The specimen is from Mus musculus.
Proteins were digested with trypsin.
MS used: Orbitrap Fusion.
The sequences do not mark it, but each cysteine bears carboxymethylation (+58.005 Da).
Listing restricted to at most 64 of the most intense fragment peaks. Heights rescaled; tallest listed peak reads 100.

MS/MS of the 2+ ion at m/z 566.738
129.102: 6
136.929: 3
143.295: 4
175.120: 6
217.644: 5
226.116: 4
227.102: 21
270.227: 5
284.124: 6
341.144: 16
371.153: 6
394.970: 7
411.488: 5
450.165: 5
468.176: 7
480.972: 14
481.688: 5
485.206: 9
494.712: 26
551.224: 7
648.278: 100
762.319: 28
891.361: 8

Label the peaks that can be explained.
175.120 y1 +R; 551.224 y5; 648.278 y6 +P; 762.319 y7 +N; 891.361 y8 +E; 494.712 y9++ +P; 371.153 b4; 485.206 b5 +N; 468.176 b5-NH3; 227.102 int(PE); 284.124 int(GPE); 341.144 int(PEN)

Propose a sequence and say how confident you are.
SGPENPGSACR 99%

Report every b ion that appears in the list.
b4 and b5.